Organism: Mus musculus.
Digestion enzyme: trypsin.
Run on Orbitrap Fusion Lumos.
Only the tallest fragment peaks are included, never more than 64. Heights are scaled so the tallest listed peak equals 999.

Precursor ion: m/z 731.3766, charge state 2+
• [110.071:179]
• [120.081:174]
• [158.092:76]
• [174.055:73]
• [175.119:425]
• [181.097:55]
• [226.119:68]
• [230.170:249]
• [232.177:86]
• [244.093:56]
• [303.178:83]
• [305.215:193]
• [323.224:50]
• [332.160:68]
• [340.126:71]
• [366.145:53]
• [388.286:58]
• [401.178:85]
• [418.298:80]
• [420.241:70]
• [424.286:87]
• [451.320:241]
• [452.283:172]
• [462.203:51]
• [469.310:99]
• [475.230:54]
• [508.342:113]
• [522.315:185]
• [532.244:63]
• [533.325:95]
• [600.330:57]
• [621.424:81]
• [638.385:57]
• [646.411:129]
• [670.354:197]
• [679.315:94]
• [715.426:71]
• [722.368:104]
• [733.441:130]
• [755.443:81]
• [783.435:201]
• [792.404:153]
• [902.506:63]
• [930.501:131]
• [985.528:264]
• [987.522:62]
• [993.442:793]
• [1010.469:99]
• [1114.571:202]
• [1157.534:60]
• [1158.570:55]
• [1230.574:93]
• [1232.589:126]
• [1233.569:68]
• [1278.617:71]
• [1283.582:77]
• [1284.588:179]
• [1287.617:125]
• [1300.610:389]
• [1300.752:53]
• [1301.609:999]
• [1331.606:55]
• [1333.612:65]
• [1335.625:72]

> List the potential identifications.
{"(tmtpro)-FW(diox)LFGGNER": 0.90}

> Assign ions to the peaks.
993.44 [y_8-NH3], 175.12 [y_1], 783.44 [b_3], 670.35 [b_2], 305.22 [whole tag], 120.08 [immonium F], 452.28 [b_1], 792.40 [y_7], 930.50 [b_4], 1287.62 [b_8], 722.37 [parent-H2O(2+)], 1010.47 [y_8], 679.32 [y_6], 424.29 [a_1], 401.18 [y_3-NH3], 755.44 [a_3], 158.09 [y_1-NH3], 532.24 [y_5], 902.51 [a_4], 987.52 [b_5], 1158.57 [b_7], 475.23 [y_4]

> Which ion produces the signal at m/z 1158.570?
Peak at m/z 1158.570, assigned b_7: the first 7 residues (FWLFGGN), charge 1+.